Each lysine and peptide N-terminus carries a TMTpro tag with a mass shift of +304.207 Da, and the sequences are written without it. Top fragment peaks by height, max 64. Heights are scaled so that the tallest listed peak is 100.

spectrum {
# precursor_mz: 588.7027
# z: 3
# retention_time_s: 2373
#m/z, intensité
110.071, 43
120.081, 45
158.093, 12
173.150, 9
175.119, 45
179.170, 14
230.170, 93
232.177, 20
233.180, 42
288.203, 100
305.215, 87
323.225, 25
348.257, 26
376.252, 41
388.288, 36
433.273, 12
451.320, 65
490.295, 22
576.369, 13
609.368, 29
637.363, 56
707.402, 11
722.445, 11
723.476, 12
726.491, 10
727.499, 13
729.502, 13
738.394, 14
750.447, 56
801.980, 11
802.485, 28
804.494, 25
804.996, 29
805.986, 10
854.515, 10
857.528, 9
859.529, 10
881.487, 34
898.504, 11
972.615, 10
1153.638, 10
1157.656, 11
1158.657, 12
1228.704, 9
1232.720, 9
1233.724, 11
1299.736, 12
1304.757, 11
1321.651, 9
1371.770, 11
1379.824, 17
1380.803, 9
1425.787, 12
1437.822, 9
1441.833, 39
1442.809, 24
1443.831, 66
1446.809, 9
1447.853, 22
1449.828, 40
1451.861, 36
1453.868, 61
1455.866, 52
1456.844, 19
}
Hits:
  AGGFLMKK, 99%
Modifications: only the fixed ones; Elemental formula: C63[13C]21H141N13[15N]6O18S; Calculated monoisotopic mass: 1763.0949 Da; Intensity explained: 28%; From protein: Phosphoglycerate kinase 1 (PGK1, P00558); Position in protein: 185-192; Observed mass: 1763.086 Da; Order not shown by the fragments: none
Peak annotations: 451.320 y_1+, 376.252 b_1+, 433.273 b_2+, 490.295 b_3+, 637.363 b_4+, 750.447 b_5+, 881.487 b_6+, 348.257 a_1+, 609.368 a_4+, 120.081 immonium F, 305.215 intact tag

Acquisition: The sample originates from Homo sapiens. Conditions of this sample: strain: LNCaP; material: nuclear lysate. Cleaved with trypsin. Instrument: Orbitrap Exploris 480 (fragmentation by HCD).